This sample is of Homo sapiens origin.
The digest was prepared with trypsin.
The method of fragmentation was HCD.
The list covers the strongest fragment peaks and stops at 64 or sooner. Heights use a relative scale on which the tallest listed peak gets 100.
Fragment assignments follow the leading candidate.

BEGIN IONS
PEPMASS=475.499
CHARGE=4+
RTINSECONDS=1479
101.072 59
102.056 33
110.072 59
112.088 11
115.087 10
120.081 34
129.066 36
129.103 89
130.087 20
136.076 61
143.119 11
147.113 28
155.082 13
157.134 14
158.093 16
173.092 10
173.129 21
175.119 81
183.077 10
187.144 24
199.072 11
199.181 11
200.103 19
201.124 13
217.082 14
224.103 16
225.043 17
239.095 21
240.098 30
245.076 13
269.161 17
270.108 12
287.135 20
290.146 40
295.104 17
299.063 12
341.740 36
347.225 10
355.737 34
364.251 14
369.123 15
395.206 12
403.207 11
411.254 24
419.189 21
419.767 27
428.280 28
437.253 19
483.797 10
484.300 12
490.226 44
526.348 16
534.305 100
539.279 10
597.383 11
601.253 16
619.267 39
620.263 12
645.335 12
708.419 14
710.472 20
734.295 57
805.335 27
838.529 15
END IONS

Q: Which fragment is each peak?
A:
175.119,y1 +R
290.146,y2 +D
419.189,y3 +E
490.226,y4 +A
619.267,y5 +E
734.295,y6 +D
805.335,y7 +A
526.348,b4
597.383,b5 +A
710.472,b6 +L
355.737,b6++
838.529,b7 +Q
419.767,b7++
483.797,b8++ +Q
158.093,y1-NH3
601.253,y5-H2O
347.225,b6-NH3++
411.254,b7-NH3++
101.072,immonium Q
102.056,immonium E
112.088,immonium R-NH3
484.300,b8++ M+1

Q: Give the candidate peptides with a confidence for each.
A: RKIQALQQQADEAEDR
How sure: almost certain, 99%

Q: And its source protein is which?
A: Tropomyosin alpha-4 chain (TPM4, P67936), residues 12 to 27.